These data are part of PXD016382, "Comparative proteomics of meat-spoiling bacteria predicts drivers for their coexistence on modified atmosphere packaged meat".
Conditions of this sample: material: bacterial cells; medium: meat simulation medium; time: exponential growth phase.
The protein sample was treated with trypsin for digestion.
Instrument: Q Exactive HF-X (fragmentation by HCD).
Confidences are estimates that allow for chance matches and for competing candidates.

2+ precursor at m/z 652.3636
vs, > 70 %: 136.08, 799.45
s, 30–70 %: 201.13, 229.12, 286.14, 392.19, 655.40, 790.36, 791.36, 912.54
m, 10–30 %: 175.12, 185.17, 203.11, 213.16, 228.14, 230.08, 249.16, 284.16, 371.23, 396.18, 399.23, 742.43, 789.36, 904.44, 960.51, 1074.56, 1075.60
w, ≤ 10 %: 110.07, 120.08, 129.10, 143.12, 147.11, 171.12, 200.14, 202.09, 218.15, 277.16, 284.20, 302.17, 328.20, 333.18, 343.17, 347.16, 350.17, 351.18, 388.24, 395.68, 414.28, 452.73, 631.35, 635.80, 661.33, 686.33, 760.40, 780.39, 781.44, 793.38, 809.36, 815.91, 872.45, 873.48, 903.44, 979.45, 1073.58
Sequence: DIYIGSPAVVNR
Match probability: 0.99
Elemental formula: C58H94N16O18
Calculated mass: 1302.6932 Da
Share of listed intensity explained: 48%
Protein's organism: Carnobacterium maltaromaticum
Precursor neutral mass: 1302.713 Da
Peak identities:
| m/z | ion |
|---|---|
| 175.12 | y1 |
| 388.24 | y3 |
| 655.40 | y6 |
| 328.20 | y6++ |
| 742.43 | y7 |
| 799.45 | y8 |
| 912.54 | y9 |
| 1075.60 | y10 |
| 229.12 | b2 |
| 392.19 | b3 |
| 781.44 | y8-H2O |
| 201.13 | a2 |
| 143.12 | internal-IG-CO |
| 171.12 | internal-IG |
| 249.16 | internal-IY-CO |
| 277.16 | internal-IY |
| 136.08 | imm Y |
Likely also present: NDISIENLAGEK [z=2] - y1 147.11, b2 230.08, y3 333.18, b3 343.17, y6 631.35, y7 760.40, y8 873.48, y9 960.51